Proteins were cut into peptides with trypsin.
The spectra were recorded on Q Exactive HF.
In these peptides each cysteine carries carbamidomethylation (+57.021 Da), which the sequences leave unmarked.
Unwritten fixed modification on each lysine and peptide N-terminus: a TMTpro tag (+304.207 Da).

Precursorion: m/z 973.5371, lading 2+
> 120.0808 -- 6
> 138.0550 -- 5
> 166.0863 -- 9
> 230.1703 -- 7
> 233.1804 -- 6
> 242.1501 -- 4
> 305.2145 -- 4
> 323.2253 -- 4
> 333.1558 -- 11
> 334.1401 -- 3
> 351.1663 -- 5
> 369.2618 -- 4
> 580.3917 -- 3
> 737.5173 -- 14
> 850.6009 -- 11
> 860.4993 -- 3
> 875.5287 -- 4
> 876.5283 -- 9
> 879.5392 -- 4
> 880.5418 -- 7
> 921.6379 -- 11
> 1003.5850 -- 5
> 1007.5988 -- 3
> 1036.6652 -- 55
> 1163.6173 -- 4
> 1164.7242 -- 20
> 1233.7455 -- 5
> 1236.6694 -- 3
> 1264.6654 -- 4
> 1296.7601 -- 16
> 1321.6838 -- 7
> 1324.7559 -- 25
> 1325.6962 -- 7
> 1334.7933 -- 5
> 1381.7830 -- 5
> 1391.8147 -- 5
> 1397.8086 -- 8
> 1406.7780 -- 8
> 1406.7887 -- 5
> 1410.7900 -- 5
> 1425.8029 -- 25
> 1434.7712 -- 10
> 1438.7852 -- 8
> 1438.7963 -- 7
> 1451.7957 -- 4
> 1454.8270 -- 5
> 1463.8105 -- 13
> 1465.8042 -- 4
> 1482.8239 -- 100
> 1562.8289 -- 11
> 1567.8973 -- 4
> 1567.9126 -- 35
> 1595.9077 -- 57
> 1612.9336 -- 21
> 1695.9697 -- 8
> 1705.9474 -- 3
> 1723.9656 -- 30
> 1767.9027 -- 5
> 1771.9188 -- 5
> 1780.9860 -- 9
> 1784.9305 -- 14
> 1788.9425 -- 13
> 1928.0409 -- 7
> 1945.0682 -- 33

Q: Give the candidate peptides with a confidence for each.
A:
1) KLADQCTGLQGF (99%)

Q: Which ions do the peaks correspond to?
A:
F immonium 120.0808
y1 166.0863
internal LQ 242.1501
intact tag 305.2145
y3-H2O 333.1558
y3-NH3 334.1401
y3 351.1663
b1 737.5173
b2 850.6009
b3 921.6379
b4 1036.6652
b5 1164.7242
a6 1296.7601
b6 1324.7559
a7 1397.8086
b7 1425.8029
a8 1454.8270
b8-NH3 1465.8042
b8 1482.8239
a9 1567.9126
b9 1595.9077
a10 1695.9697
b10-H2O 1705.9474
b10 1723.9656
b11 1780.9860

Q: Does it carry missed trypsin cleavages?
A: Yes: after K1 (1 in all).

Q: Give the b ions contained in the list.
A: b1, b2, b3, b4, b5, b6, b7, b8, b9, b10 and b11.

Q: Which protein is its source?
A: Tubulin alpha-1A chain (Tuba1a, P68370), residues 124 to 135 (not unique: other genes encoding it, 3).